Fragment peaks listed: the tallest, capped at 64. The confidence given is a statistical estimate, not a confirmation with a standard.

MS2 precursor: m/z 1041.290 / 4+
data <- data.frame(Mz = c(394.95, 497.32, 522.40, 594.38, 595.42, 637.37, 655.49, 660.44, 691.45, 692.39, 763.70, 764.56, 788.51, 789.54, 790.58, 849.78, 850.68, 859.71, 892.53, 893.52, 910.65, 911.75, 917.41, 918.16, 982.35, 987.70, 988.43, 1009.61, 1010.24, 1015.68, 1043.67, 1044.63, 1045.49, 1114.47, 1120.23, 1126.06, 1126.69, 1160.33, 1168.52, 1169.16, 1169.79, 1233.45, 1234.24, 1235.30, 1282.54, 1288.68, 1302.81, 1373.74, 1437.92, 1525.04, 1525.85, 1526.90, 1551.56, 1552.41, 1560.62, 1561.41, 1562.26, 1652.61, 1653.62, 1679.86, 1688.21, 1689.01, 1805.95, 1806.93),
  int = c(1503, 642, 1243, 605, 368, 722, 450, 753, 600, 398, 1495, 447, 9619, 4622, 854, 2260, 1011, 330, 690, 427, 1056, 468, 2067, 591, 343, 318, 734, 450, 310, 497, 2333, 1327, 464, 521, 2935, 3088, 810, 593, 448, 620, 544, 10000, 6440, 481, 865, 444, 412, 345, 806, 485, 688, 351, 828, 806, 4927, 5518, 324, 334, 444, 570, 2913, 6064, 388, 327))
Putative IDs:
* (+304.21)-LLEPEEPGLSRPPLPQDYEPPSQSSAPSAPPPPPQR: 90%
Modifications: an iTRAQ 8-plex tag on the N-terminus
Monoisotopic mass: 4161.1325 Da
Share of listed intensity explained: 57%
Cleavages seen: 16 of 35
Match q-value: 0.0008
Order taken from the database: L1-E3, P4-E6, P7-G8, S10-R11, P12-L14, P15-E19, P20-S22, P27-S28, P33-R36
Assignments: 394.95 is y_7^2, 497.32 is y_4, 522.40 is y_10^2, 594.38 is y_5, 660.44 is b_3, 691.45 is y_6, 763.70 is b_11^2, 788.51 is y_7, 789.54 is y_7 iso1, 849.78 is y_17^2, 859.71 is y_8, 917.41 is b_14^2, 1015.68 is b_6, 1043.67 is y_10, 1044.63 is y_10 iso1, 1114.47 is y_11, 1169.79 is b_8, 1233.45 is b_19^2, 1282.54 is b_9, 1288.68 is y_13, 1373.74 is b_22^2, 1437.92 is b_23^2, 1525.04 is b_25^2, 1551.56 is b_26-H2O^2, 1560.62 is b_26^2, 1652.61 is b_28^2, 1679.86 is y_17-H2O, 1688.21 is b_29^2

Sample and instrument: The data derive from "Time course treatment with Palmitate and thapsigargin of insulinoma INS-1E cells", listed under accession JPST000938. The sample was taken from Rattus rattus. Experimental condition: material: INS-1E insulinoma cells; strain: INS-1E. Protease: trypsin. Mass spectrometer LTQ Orbitrap Velos, fragmentation CID. Low-resolution MS/MS; allow 0.5 m/z on fragment masses.